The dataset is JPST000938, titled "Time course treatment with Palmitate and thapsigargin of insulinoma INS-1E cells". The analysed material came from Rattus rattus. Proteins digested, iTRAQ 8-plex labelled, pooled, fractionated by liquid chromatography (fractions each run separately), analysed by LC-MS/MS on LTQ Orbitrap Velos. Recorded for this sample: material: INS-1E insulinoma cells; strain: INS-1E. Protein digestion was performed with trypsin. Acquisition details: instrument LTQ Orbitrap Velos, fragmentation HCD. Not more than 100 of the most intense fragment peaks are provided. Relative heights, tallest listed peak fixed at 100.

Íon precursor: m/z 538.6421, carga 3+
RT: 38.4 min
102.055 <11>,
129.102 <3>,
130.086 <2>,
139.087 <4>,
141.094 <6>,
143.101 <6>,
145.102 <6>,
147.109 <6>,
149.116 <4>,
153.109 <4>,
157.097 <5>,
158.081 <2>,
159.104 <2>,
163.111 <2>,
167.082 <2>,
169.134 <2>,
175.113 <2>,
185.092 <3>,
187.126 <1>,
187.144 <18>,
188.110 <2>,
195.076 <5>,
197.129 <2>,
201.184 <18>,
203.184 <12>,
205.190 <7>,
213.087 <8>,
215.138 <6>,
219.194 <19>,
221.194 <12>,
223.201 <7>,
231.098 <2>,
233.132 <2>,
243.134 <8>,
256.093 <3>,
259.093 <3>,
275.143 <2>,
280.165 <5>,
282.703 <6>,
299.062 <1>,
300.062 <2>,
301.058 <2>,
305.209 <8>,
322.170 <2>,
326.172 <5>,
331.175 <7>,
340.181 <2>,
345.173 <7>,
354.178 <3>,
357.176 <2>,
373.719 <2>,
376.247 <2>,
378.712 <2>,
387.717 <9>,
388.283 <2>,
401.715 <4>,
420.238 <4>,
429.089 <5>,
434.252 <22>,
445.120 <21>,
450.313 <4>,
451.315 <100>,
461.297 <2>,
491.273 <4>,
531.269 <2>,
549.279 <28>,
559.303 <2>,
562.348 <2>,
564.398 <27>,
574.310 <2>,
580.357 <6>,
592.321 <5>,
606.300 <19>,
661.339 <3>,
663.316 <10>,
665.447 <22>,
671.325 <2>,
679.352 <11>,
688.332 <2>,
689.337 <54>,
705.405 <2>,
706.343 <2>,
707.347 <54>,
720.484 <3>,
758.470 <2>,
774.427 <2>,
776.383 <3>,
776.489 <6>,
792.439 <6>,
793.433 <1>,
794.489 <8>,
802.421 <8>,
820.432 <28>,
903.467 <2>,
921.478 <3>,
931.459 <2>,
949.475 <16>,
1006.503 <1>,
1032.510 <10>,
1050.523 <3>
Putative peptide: (+304.21)-EDGTLETLK(+304.21) (prob. 0.99)
Mass error: -5.5 ppm | Bonds covered: 8 of 8 | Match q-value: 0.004 | Precursor neutral mass: 1612.904 Da | Order taken from the database: none
Identified fragments:
102.06,imm. E
187.14,internal TL-28
197.13,internal TL-18
213.09,internal ET-18
215.14,internal TL
231.10,internal ET
243.13,internal LE
282.70,y2(2+)
305.21,whole tag
434.25,b1
451.32,y1
531.27,b2-18
549.28,b2
564.40,y2
606.30,b3
665.45,y3
679.35,a4
689.34,b4-18
707.35,b4
792.44,a5
793.43,a5 isotope
794.49,y4
802.42,b5-18
820.43,b5
921.48,a6
931.46,b6-18
949.48,b6
1032.51,b7-18
1050.52,b7